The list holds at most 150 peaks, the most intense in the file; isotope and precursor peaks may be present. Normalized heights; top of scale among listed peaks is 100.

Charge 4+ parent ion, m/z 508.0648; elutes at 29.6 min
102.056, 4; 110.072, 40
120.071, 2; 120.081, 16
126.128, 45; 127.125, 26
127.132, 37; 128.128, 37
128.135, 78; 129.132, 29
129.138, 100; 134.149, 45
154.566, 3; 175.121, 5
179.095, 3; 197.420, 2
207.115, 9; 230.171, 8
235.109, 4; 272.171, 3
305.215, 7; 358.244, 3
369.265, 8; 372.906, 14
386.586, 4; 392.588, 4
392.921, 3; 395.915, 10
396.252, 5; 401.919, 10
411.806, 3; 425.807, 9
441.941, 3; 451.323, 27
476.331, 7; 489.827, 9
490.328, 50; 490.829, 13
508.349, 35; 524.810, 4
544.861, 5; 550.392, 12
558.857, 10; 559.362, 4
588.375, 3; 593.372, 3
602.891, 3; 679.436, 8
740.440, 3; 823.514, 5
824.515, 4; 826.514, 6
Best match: (tmtpro)-K(tmtpro)IEHSFEVK(tmtpro)
Estimated confidence: very high, 99%
Mods: a TMTpro tag on the N-terminus, a TMTpro tag on K1 and a TMTpro tag on K9 | Chemical formula: C75[13C]21H156N16[15N]6O24 | Error: +5.5 ppm | Intensity explained: 82% | Cleavages seen: 8 of 8 | Precursor neutral mass: 2028.230 Da | Stretches of unproven order: none
Peak annotations:
- 129.138: reporter
- 128.135: reporter
- 490.328: b3++
- 126.128: reporter
- 134.149: reporter
- 110.072: imm. H
- 127.132: reporter
- 128.128: reporter
- 129.132: reporter
- 451.323: y1
- 127.125: reporter
- 120.081: imm. F
- 372.906: b4+++
- 490.829: b3++ 13C
- 550.392: y2
- 558.857: b4++
- 401.919: b5+++
- 425.807: b2++
- 207.115: int SF-CO
- 679.436: y3
- 369.265: b1++
- 305.215: tag ion
- 102.056: imm. E
- 559.362: b4++ 13C
- 235.109: int SF
- 593.372: b5-H2O++

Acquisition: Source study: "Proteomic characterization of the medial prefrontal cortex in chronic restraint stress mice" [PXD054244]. The sample was taken from Mus musculus. Chronic restraint stress was used to model depression in mice, and proteins of the medial prefrontal cortex were compared between stressed and control mice by TMT-labelled quantitative proteomics. Differential proteins were analysed for functional enrichment, pointing to synaptic function, autophagy and Wnt2b/beta-catenin signalling. Medial prefrontal cortex lysed in SDS buffer with protease inhibitors, reduced with DTT, alkylated with iodoacetamide, acetone precipitated, digested, TMT labelled; LC-MS/MS on Orbitrap Fusion Lumos. Sample conditions: material: medial prefrontal cortex. The digest was prepared with trypsin. The instrument was Orbitrap Fusion Lumos.